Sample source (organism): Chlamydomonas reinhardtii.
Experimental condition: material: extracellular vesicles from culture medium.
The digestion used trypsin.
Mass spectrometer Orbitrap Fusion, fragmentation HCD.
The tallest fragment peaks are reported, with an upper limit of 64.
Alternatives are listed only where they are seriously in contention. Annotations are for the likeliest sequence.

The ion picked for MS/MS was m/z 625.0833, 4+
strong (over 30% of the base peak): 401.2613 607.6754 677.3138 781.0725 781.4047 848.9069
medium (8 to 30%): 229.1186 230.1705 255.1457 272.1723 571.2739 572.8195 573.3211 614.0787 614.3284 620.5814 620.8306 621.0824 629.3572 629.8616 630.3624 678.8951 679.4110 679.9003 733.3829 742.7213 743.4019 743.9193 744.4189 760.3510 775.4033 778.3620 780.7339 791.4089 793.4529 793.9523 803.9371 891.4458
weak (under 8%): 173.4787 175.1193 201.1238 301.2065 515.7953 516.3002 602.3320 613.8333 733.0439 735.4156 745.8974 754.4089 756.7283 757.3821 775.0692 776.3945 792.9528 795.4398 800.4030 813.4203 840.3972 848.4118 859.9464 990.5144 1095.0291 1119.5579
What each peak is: 175.12 y1, 272.17 y2, 401.26 y5(2+), 515.80 y8(2+), 572.82 y9(2+), 629.36 y10(2+), 678.90 y11(2+), 754.41 y12(2+), 803.94 y13(2+), 607.68 y15(3+), 733.04 y18(3+), 301.21 b1, 677.31 b4, 778.36 b5, 891.45 b6, 990.51 b7, 255.15 y2-NH3, 745.90 y12-NH3(2+), 760.35 b5-H2O, 620.58 p-H2O(4+), 620.83 p-NH3(4+), 230.17 tag ion, 516.30 y8(2+) iso1, 573.32 y9(2+) iso1, 621.08 p-NH3(4+) iso1, 629.86 y10(2+) iso1, 630.36 y10(2+) iso2
Top candidate: (+229.16)-ATC(+57.02)DTIVEVLNGGDATK(+229.16)PR + a sodium ion in place of a proton (+21.982 Da) (site open) 90%